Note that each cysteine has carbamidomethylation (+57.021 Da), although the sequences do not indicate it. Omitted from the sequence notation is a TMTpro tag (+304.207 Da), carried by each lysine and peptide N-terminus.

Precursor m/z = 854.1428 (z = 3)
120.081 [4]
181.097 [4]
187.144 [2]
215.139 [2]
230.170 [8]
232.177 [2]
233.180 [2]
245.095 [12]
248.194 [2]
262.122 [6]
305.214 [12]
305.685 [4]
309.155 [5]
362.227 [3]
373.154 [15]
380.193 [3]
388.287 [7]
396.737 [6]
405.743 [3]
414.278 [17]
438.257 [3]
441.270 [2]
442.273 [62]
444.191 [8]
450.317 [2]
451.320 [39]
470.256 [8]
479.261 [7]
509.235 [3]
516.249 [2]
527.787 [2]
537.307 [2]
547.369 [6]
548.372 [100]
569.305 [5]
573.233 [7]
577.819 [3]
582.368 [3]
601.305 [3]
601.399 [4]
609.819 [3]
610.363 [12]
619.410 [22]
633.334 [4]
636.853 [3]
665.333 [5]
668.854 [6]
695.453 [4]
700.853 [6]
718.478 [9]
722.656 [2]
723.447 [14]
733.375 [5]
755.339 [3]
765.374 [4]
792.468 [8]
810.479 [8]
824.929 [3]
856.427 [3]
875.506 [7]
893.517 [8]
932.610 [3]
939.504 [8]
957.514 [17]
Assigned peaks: 451.320 y1 +K | 548.372 y2 +P | 619.410 y3 +A | 718.478 y4 +V | 932.610 y6 +TL | 442.273 b1 +H | 610.363 b3 +PA | 305.685 b3(2+) | 723.447 b4 +L | 362.227 b4(2+) | 810.479 b5 +S | 405.743 b5(2+) | 957.514 b6 +M(ox) | 479.261 b6(2+) | 527.787 b7(2+) +P | 601.305 b8(2+) +M(ox) | 665.333 b9(2+) +Q | 700.853 b10(2+) +A | 765.374 b11(2+) +E | 601.399 y3-H2O | 792.468 b5-H2O | 396.737 b5-H2O(2+) | 893.517 b6-CH4SO | 939.504 b6-H2O | 470.256 b6-H2O(2+) | 856.427 b13-H2O(2+) | 414.278 a1 | 582.368 a3 | 695.453 a4 | 187.144 TL-CO internal | 215.139 TL internal | 245.095 M(ox)P internal | 373.154 PM(ox)Q internal | 444.191 PM(ox)QA internal | 516.249 PALSM(ox) internal | 573.233 PM(ox)QAE internal | 305.214 whole tag
Candidates, best first:
1. HPALSM(ox)PM(ox)QAEVTLVAPK (99%)
Chemical formula: C101[13C]14H192N24[15N]4O32S2
Error: +0.6 ppm
Matched intensity: 81%
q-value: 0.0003
Protein match: Immunoglobulin superfamily member 21 (Igsf21, M0RAS4)
Residues whose order the peaks leave open: P2-A3, T13-L14

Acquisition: The sample under study is from Rattus norvegicus. The sample: material: whole brain. The proteins underwent trypsin digestion. MS/MS on Orbitrap Fusion, fragmentation by HCD.